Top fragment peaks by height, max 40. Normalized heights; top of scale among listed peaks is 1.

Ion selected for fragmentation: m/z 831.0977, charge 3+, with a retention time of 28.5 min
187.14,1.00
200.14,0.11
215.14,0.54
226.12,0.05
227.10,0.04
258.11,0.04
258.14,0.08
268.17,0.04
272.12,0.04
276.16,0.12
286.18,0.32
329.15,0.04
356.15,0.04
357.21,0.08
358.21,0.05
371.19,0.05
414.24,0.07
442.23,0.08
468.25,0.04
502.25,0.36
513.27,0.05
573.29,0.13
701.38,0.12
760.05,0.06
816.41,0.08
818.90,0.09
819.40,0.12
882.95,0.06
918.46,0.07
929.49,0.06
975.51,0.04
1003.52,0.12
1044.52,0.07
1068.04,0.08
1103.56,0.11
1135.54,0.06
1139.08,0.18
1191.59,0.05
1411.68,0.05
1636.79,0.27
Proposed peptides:
- TLAAEGLAKPQGYFDIDKAPEEK - 99%
Calculated monoisotopic mass: 2490.2642 Da; Error: +2.8 ppm; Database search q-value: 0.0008; Protein: Elongation factor Tu (tuf, B5Y989); Location: 35-57; Precursor neutral mass: 2490.271 Da
Peak assignments: 276.16 y2 | 502.25 y4 | 573.29 y5 | 701.38 y6 | 816.41 y7 | 929.49 y8 | 1044.52 y9 | 1191.59 y10 | 1411.68 y12 | 1636.79 y14 | 818.90 y14++ | 882.95 y15++ | 918.46 y16++ | 1003.52 y18++ | 1068.04 y19++ | 1103.56 y20++ | 1139.08 y21++ | 215.14 b2 | 286.18 b3 | 357.21 b4 | 258.14 y2-H2O | 268.17 b3-H2O | 468.25 b5-H2O | 187.14 a2 | 200.14 int. AK | 226.12 int. PQ | 227.10 int. PE | 258.11 int. AEG | 272.12 int. AAE | 329.15 int. AAEG | 356.15 int. PEE | 371.19 int. AEGL | 819.40 y14++ isotope

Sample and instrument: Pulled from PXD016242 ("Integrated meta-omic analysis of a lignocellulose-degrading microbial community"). Experimental condition: organism: SEM1b microbial consortium (Ruminiclostridium thermocellum, Coprothermobacter proteolyticus, Methanothermobacter thermautotrophicus and others); material: cells from culture; medium: spruce cellulose medium; time: 38 h. Digestion protease: trypsin. MS2 spectra: HCD, acquired on Q Exactive.